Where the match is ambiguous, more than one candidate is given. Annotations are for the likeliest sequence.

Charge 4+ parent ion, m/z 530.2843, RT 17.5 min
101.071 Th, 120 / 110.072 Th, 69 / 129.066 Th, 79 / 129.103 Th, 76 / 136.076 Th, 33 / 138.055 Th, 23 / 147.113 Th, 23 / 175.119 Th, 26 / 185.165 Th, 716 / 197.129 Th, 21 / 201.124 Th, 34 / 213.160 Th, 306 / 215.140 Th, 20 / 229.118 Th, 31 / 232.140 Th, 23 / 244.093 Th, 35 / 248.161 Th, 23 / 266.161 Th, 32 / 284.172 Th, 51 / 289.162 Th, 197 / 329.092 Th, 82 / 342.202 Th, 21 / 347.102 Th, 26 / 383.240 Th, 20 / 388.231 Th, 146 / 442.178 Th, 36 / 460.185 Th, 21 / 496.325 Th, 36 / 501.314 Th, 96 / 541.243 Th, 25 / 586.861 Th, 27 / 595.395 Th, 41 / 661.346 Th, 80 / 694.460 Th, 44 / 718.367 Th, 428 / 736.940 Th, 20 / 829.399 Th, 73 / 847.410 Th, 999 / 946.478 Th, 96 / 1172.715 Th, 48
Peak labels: 129.103: y1-H2O, 147.113: y1, 185.165: a2, 213.160: b2, 229.118: internal VE, 244.093: internal EN, 266.161: y4^2+, 342.202: b3, 718.367: b7, 829.399: b8-H2O, 847.410: b8, 946.478: b9
Top candidate: IVEAFGTEVLLENGDIDRK [0.85]; or other [0.15]
Intensity explained: 66%
Backbone bonds with an ion: 7 of 18
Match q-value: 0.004
Protein: Dephospho-CoA kinase domain-containing protein (Dcakd, Q8BHC4)

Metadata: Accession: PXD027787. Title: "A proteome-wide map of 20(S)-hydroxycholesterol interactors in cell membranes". Taxonomy: Mus musculus. Sample conditions: strain: NIH3T3; material: cell lysate; extract: biotinylated 20(S)-hydroxycholesterol probe pulldown. Enzyme used for proteolysis: trypsin. MS/MS fragmentation: HCD.